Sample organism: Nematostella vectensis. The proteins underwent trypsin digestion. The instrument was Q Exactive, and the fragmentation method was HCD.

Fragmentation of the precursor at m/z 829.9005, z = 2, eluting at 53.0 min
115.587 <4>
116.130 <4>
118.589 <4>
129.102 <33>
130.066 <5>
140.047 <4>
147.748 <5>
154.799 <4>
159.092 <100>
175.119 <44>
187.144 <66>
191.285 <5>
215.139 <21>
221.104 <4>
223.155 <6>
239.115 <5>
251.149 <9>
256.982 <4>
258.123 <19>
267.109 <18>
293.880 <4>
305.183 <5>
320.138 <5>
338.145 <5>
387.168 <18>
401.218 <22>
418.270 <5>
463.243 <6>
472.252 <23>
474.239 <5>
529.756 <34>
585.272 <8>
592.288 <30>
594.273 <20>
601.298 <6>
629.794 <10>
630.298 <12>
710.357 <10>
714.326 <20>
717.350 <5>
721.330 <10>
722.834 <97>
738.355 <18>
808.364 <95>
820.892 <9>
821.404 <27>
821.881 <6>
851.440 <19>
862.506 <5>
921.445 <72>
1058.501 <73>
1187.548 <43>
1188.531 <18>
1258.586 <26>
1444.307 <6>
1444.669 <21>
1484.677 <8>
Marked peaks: 159.092 is imm(W); 175.119 is y1; 187.144 is a2; 215.139 is b2; 223.155 is internal-HL-CO; 239.115 is internal-EH-CO; 251.149 is internal-HL; 258.123 is internal-WA; 267.109 is internal-EH; 320.138 is internal-AEH-H2O; 338.145 is internal-AEH; 387.168 is internal-WAE; 401.218 is b3; 463.243 is y3; 472.252 is b4; 529.756 is y8^2+; 585.272 is y9-H2O^2+; 592.288 is y4; 594.273 is y9^2+; 601.298 is b5; 629.794 is y10^2+; 630.298 is y10^2+ 13C; 710.357 is a6; 714.326 is y11-NH3^2+; 721.330 is y5; 722.834 is y11^2+; 738.355 is b6; 808.364 is y6; 820.892 is parent-H2O^2+; 851.440 is b7; 921.445 is y7; 1058.501 is y8; 1187.548 is y9; 1258.586 is y10; 1444.669 is y11; 1484.677 is b12
Ranking:
#1 TIWAEHLSEEC(+57.02)KR, probability 99%
Molecular formula: C71H111N21O23S; Precursor mass error: -1.1 ppm; Matched intensity: 86%; Bond coverage: 10 of 12; Precursor neutral mass: 1657.786 Da; Order taken from the database: T1-I2, C11-K12